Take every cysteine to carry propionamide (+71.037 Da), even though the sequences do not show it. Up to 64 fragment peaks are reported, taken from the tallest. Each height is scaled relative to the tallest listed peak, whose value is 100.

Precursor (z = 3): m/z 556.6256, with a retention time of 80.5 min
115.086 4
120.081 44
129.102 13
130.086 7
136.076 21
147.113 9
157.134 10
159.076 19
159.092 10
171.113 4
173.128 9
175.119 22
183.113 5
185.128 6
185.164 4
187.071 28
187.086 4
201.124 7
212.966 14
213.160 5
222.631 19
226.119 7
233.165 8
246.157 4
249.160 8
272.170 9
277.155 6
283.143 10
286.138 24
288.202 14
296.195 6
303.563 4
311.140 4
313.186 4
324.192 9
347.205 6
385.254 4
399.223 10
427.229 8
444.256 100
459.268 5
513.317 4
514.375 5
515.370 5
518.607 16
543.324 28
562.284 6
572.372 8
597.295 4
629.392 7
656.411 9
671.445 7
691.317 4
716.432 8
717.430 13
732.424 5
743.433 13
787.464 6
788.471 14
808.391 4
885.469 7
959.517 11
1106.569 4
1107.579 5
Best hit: DAVLYFSESLVPTAR (confidence 99%)
Formula: C76H118N18O24
Explained intensity: 64%
Backbone bonds with an ion: 12 of 14
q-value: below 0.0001
Measured neutral mass: 1666.855 Da
Order taken from the database: D1-A2, S7-E8
Matched peaks:
m/z 120.081: imm. F
m/z 136.076: imm. Y
m/z 159.076: a_2
m/z 171.113: int. AV
m/z 173.128: int. SL-CO
m/z 175.119: y_1
m/z 183.113: int. SL-H2O
m/z 185.164: int. VL-CO
m/z 187.071: b_2
m/z 201.124: int. SL
m/z 213.160: int. VL
m/z 222.631: y_4²⁺
m/z 246.157: y_2
m/z 249.160: int. LY-CO
m/z 272.170: y_5²⁺
m/z 277.155: int. LY
m/z 283.143: int. YF-CO
m/z 286.138: b_3
m/z 311.140: int. YF
m/z 347.205: y_3
m/z 399.223: b_4
m/z 427.229: y_4-NH3
m/z 444.256: y_4
m/z 543.324: y_5
m/z 562.284: b_5
m/z 656.411: y_6
m/z 743.433: y_7
m/z 959.517: y_9
m/z 1106.569: y_10
m/z 1107.579: y_10 iso1

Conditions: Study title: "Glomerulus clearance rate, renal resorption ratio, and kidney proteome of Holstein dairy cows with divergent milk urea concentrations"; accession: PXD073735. The sample derives from Bos taurus. The sample: strain: German Holstein; material: kidney cortex and medulla; medium: total mixed ration, 15% crude protein. The sample was digested using trypsin. Instrument: Q Exactive HF.